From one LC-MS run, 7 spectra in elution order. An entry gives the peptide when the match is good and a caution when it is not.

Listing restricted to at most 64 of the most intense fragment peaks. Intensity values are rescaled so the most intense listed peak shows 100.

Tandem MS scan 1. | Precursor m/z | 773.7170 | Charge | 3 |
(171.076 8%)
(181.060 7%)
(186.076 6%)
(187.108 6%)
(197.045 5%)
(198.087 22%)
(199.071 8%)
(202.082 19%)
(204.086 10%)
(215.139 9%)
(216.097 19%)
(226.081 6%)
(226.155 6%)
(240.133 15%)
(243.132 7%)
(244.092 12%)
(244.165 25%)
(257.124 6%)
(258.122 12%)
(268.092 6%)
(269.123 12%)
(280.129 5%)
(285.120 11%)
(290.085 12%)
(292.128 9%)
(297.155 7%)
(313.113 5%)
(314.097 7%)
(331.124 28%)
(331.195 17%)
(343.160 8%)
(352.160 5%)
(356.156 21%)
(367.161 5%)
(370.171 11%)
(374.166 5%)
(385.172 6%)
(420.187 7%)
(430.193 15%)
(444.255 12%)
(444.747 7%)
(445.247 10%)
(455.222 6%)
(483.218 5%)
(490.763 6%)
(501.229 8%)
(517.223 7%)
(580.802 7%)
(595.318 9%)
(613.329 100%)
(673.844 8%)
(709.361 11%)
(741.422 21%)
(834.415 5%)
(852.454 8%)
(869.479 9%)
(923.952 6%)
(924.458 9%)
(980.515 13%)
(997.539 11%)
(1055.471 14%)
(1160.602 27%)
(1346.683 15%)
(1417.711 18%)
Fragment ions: no assignments
Peptide matches: unassigned

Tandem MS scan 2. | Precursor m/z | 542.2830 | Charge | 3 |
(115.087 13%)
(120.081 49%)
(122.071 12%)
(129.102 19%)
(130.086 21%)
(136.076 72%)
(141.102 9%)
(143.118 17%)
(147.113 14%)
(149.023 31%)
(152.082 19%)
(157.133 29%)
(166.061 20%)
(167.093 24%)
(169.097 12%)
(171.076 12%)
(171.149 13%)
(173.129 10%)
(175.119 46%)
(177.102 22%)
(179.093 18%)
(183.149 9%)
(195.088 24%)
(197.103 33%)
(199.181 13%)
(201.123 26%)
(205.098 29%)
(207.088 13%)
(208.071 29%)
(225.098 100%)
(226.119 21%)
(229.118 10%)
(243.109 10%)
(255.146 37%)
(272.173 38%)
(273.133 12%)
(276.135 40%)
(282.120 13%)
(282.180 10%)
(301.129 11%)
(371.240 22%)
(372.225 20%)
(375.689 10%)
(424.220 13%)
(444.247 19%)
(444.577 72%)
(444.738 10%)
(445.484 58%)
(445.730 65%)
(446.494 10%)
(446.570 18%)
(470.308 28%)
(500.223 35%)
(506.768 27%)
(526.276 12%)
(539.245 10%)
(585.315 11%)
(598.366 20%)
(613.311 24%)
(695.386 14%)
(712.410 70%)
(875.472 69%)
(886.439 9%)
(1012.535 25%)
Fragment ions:
- 120.081: Imm-F
- 136.076: Imm-Y
- 167.093: internal HG-CO
- 175.119: y1
- 177.102: internal GF-CO
- 195.088: internal HG
- 197.103: a2
- 205.098: internal GF
- 207.088: b2-H2O
- 225.098: b2
- 243.109: internal NQ
- 255.146: y2-NH3
- 272.173: y2
- 273.133: internal HY-CO
- 276.135: internal GFA
- 282.120: b3
- 301.129: internal HY
- 371.240: y3
- 375.689: b7++
- 470.308: y4
- 500.223: b5
- 506.768: y8++
- 585.315: a6
- 598.366: y5
- 613.311: b6
- 695.386: y6-NH3
- 712.410: y6
- 875.472: y7
- 1012.535: y8
Peptide matches:
#1 SHGFAIHYNQVVPR (prob. 99%)
Calculated monoisotopic mass: 1623.8270 Da

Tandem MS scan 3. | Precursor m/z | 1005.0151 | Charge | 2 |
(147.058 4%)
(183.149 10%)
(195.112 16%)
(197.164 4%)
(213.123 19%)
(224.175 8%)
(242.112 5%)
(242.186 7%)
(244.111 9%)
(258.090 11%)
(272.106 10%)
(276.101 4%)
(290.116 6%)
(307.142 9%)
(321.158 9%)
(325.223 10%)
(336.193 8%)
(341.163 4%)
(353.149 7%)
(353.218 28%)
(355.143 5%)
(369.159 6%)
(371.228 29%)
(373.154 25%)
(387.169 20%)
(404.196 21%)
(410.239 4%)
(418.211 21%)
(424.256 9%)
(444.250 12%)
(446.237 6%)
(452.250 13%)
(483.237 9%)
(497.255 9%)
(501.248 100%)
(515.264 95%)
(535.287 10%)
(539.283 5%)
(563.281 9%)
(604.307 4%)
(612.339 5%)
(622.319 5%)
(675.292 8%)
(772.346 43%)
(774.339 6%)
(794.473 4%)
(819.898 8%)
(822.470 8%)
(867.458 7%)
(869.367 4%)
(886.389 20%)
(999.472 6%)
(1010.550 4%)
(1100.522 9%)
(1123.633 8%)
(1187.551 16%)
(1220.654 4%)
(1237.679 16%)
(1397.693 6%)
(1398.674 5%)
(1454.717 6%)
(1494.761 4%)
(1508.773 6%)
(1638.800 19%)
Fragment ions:
- 195.112: internal PP
- 224.175: b2-H2O
- 242.112: internal PSG
- 242.186: b2
- 244.111: internal PC[+71.0371]-CO
- 258.090: internal PC[+57.0215]
- 272.106: internal PC[+71.0371]
- 290.116: y2-NH3
- 307.142: y2
- 353.218: b3-H2O
- 355.143: internal PPC[+57.0215]
- 369.159: internal PC[+71.0371]P
- 371.228: b3
- 387.169: y3-NH3
- 404.196: y3
- 452.250: internal PSGPI
- 483.237: y4-H2O
- 501.248: y4
- 539.283: internal PSGPIS
- 612.339: b6
- 675.292: y5
- 772.346: y6
- 794.473: a8
- 819.898: y15++
- 822.470: b8
- 869.367: y7-NH3
- 886.389: y7
- 999.472: y8
- 1010.550: b10
- 1100.522: y9
- 1123.633: b11
- 1187.551: y10
- 1220.654: b12-NH3
- 1237.679: b12
- 1397.693: y12
- 1454.717: y13
- 1508.773: b14
- 1638.800: y15
Peptide matches:
#1 KLEPSGPISTINPC[+71.0371]PPC[+57.0215]K (prob. 90%)
Calculated monoisotopic mass: 2008.0122 Da

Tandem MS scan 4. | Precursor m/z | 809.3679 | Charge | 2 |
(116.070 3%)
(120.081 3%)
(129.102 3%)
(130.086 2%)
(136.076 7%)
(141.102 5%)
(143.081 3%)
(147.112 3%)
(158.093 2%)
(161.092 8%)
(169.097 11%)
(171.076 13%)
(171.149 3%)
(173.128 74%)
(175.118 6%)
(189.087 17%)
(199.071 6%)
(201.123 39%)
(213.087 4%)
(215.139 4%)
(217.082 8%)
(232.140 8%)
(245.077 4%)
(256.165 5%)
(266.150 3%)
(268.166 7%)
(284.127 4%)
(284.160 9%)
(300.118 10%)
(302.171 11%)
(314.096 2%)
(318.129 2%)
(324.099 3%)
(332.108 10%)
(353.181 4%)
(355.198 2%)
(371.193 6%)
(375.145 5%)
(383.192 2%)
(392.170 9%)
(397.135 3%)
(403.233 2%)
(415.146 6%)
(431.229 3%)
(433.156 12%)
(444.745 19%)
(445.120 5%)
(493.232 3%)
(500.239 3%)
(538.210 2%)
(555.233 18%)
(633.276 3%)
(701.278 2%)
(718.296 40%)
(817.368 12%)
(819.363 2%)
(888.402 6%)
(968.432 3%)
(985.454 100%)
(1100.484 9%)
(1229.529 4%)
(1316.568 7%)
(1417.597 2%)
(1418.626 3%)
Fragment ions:
- 136.076: Imm-Y
- 141.102: internal PA-CO
- 158.093: y1-NH3
- 161.092: internal TS-CO
- 169.097: internal PA
- 171.076: internal TS-H2O
- 173.128: a2
- 175.118: y1
- 189.087: internal TS
- 199.071: internal SE-H2O
- 201.123: b2
- 213.087: internal DP
- 215.139: internal LT
- 217.082: internal SE
- 232.140: y2
- 245.077: internal ED
- 268.166: internal PAV
- 284.160: b3-H2O
- 300.118: internal TSE-H2O
- 302.171: b3
- 314.096: internal SED-H2O
- 318.129: internal TSE
- 324.099: internal YC[+57.0215]
- 332.108: internal SED
- 371.193: b4-H2O
- 375.145: y3-NH3
- 383.192: internal DPAV
- 392.170: y3
- 431.229: internal PAVY
- 433.156: internal TSED
- 493.232: y8++
- 500.239: b5-H2O
- 538.210: y4-NH3
- 555.233: y4
- 633.276: b6
- 701.278: y5-NH3
- 718.296: y5
- 817.368: y6
- 888.402: y7
- 968.432: y8-NH3
- 985.454: y8
- 1100.484: y9
- 1229.529: y10
- 1316.568: y11
- 1417.597: y12
Peptide matches:
#1 SLTSEDPAVYYC[+57.0215]GR (prob. 99%)
Calculated monoisotopic mass: 1616.7141 Da

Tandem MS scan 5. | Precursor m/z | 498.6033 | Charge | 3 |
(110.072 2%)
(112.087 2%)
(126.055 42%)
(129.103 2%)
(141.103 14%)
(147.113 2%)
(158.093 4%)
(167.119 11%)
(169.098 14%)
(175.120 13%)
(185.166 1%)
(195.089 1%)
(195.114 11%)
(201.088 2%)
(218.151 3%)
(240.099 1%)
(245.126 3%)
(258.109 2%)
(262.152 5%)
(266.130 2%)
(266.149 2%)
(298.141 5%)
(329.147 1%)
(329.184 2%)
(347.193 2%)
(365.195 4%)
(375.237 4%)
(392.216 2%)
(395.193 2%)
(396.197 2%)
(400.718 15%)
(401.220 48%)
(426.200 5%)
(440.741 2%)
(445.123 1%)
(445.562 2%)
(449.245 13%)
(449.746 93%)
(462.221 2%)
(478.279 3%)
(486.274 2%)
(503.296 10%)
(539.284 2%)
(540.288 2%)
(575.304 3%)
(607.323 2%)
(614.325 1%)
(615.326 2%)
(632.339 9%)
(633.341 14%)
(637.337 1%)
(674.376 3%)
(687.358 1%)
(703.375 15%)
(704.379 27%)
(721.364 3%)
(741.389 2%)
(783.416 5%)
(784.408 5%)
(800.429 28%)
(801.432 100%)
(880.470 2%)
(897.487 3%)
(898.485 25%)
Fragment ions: no assignments
Peptide matches: unknown

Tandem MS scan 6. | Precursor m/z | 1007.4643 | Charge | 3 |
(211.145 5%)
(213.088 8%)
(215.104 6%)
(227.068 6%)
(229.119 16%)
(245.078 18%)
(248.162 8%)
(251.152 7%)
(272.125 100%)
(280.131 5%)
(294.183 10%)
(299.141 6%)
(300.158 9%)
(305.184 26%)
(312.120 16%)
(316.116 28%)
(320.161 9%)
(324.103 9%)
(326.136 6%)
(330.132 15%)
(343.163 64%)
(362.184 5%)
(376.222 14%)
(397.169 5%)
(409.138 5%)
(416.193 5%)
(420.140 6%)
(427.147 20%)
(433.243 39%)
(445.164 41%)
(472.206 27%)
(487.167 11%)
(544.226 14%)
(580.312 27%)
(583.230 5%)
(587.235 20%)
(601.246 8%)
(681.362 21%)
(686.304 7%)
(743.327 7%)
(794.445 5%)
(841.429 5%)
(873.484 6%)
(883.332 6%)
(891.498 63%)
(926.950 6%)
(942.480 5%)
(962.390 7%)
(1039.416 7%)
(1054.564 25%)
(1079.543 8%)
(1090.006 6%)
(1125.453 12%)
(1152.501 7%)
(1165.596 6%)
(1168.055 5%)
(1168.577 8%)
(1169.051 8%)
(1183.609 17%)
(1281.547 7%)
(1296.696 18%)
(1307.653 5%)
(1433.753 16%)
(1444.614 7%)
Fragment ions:
- 229.119: b2
- 248.162: y2
- 300.158: b3
- 305.184: y3
- 544.226: b5
Peptide matches:
#1 VEAEDLGIYYC[+57.0215]WQNTHFPQTFGGGTK isolated at M+2 (prob. 40%)

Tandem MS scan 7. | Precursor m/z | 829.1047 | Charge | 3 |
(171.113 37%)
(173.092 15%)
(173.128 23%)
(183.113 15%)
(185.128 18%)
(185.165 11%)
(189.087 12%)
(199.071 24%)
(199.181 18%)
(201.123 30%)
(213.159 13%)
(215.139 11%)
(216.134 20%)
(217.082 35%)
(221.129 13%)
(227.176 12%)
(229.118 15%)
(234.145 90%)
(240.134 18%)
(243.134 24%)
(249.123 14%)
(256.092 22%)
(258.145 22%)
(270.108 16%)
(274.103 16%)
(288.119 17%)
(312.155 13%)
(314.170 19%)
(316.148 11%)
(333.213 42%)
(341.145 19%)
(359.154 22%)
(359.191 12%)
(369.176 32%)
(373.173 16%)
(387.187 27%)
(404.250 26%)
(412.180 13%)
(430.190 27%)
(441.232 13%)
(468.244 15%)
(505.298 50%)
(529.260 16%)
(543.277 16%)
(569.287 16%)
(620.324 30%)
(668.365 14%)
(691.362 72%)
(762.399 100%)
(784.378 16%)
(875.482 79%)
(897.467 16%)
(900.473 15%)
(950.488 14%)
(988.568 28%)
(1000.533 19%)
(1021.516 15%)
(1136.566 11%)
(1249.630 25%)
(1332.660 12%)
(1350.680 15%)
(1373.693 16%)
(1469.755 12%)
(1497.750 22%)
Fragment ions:
- 171.113: b2
- 173.092: internal TA
- 173.128: internal VT-CO
- 183.113: internal VT-H2O
- 185.128: internal AL
- 185.165: internal VL-CO
- 189.087: internal SE-CO
- 199.071: internal SE-H2O
- 199.181: internal LL-CO
- 201.123: internal VT
- 213.159: internal VL
- 215.139: internal LE-CO
- 216.134: y2-H2O
- 217.082: internal SE
- 221.129: internal TF-CO
- 227.176: internal LL
- 229.118: internal EV
- 234.145: y2
- 240.134: b3-H2O
- 243.134: internal LE
- 249.123: internal TF
- 256.092: internal GSE-H2O
- 258.145: b3
- 270.108: internal ADT-H2O
- 274.103: internal GSE
- 288.119: internal ADT
- 314.170: internal LEA
- 316.148: internal SEV
- 333.213: y3
- 359.154: internal AADT
- 359.191: a4
- 369.176: b4-H2O
- 373.173: internal GSEV
- 387.187: b4
- 404.250: y4
- 468.244: b5-H2O
- 505.298: y5
- 620.324: y6
- 668.365: b7-H2O
- 691.362: y7
- 762.399: y8
- 875.482: y9
- 900.473: y17++
- 988.568: y10
- 1000.533: y19++
- 1249.630: b12
- 1332.660: b13-H2O
- 1350.680: b13
- 1373.693: y13
- 1469.755: y14-NH3
- 1497.750: b14
Peptide matches:
#1 LGSEVTVLEALDTFLLAADTAVSK with a sodium ion in place of a proton (+21.982 Da) (unlocalised) (prob. 90%)

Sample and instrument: Proteolysis: trypsin. Peptides were fragmented with HCD and the spectra were recorded on Q Exactive.